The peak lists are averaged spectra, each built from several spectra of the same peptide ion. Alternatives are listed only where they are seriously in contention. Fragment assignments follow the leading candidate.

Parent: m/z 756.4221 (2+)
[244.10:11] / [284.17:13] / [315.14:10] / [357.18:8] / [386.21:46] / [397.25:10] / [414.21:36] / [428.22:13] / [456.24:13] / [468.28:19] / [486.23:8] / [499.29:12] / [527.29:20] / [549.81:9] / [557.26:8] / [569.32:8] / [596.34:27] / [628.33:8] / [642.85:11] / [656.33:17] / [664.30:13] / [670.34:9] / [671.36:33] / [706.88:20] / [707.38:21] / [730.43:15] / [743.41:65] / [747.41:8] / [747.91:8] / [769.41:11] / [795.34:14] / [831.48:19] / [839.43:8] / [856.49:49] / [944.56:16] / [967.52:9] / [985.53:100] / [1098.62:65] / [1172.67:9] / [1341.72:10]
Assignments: 284.17 = y2, 397.25 = y3, 468.28 = y4, 596.34 = y5, 743.41 = y6, 856.49 = y7, 985.53 = y8, 1098.62 = y9, 549.81 = y9^2+, 642.85 = y10^2+, 1341.72 = y11, 671.36 = y11^2+, 706.88 = y12^2+, 414.21 = b4, 527.29 = b5, 656.33 = b6, 769.41 = b7, 967.52 = y8-18, 386.21 = a4, 499.29 = a5, 628.33 = a6, 747.41 = precursor-18^2+, 244.10 = internal-GW, 315.14 = internal-AGW, 357.18 = internal-GWI, 428.22 = internal-AGWI, 486.23 = internal-GWIE, 707.38 = y12^2+ isotope, 747.91 = precursor-18^2+ isotope
Best hit: VAGWIELFQALHK
Conf.: near certain
Modifications: none | Chemical formula: C73H110N18O17 | Calculated monoisotopic mass: 1510.8296 Da | Explained intensity: 84% | Stretches of unproven order: H12-K13

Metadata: The sample was prepared from Zea mays. Peptide fragmentation: CID.